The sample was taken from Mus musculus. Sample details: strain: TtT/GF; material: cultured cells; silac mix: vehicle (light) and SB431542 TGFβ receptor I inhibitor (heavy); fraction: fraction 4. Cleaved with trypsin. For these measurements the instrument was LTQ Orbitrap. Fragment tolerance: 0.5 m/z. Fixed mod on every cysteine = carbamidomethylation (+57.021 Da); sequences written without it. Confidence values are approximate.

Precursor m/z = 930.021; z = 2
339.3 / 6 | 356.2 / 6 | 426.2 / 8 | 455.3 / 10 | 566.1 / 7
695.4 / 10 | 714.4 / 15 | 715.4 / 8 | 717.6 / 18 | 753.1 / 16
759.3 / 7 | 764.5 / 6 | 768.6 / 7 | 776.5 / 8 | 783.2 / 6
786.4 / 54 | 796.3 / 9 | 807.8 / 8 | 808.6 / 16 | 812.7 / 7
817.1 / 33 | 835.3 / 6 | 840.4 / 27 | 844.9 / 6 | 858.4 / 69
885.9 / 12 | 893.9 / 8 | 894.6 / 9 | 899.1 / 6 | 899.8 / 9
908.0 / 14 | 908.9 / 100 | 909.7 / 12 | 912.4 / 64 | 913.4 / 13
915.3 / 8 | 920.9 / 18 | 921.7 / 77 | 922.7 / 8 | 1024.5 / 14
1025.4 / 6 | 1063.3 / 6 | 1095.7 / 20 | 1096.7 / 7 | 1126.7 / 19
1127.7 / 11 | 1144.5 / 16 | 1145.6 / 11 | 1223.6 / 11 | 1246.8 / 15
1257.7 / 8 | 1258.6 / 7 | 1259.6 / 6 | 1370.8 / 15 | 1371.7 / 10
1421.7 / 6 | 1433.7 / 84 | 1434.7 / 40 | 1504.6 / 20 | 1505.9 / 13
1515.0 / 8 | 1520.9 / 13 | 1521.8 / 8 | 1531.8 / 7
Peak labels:
1433.7 → y12
1434.7 → y12 isotope
817.1 → y14 2+
1095.7 → y9
1504.6 → y13
920.9 → prec-H2O 2+
717.6 → y12 2+
753.1 → y13 2+
1024.5 → y8
1520.9 → b14
1223.6 → y10
695.4 → y5
796.3 → y6
1521.8 → b14 isotope
426.2 → b4
566.1 → y4
1096.7 → y9 isotope
1421.7 → b13
339.3 → y2
1025.4 → y8 isotope
835.3 → b8
764.5 → b7
Best candidate: LLQAPLQADLTEQVWK[Label:13C(6)]
Chance of being right: 0.99
Close rivals: nothing close
PTMs: a heavy SILAC label on K16 | Monoisotopic mass: 1858.0296 Da | Intensity explained: 33% | Bond coverage: 11 of 15 | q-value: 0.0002 | Order not shown by the fragments: P5-L6, D9-L10, W15-K16